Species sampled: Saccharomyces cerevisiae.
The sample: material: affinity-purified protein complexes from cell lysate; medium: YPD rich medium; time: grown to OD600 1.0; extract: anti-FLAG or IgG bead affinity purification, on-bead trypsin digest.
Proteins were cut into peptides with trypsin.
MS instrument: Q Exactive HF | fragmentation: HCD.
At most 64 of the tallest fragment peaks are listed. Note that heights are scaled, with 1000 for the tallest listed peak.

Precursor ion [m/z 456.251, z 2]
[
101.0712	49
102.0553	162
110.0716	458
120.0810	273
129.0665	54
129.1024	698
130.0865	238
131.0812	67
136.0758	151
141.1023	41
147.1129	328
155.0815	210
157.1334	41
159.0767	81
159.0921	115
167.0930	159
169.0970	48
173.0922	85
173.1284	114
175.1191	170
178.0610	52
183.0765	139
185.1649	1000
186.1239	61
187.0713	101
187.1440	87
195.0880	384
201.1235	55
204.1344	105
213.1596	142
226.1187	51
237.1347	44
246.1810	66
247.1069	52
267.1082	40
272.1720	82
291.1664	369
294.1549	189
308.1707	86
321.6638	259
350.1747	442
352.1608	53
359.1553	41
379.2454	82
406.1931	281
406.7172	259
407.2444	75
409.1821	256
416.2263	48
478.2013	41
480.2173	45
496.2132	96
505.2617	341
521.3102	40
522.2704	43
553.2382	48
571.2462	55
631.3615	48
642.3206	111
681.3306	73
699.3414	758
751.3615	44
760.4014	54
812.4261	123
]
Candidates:
#1 VIGHVDSGK | 99%
Monoisotopic mass: 910.4872 Da
Backbone bonds with an ion: 8 of 8
Neutral mass: 910.487 Da
Order not shown by the fragments: none
Fragment assignments: imm(H) (110.0716) | y1-H2O (129.1024) | y1-NH3 (130.0865) | y1 (147.1129) | a2 (185.1649) | y2-H2O (186.1239) | y4-NH3 2+ (195.0880) | y2 (204.1344) | b2 (213.1596) | int. HV (237.1347) | y3 (291.1664) | int. GHV (294.1549) | int. IGH (308.1707) | y6 2+ (321.6638) | y7 2+ (350.1747) | int. HVD (352.1608) | int. VDSG (359.1553) | a4 (379.2454) | y4 (406.1931) | y8 2+ (406.7172) | b4 (407.2444) | int. GHVD (409.1821) | y5 (505.2617) | y6 (642.3206) | y7-H2O (681.3306) | y7 (699.3414) | y8 (812.4261)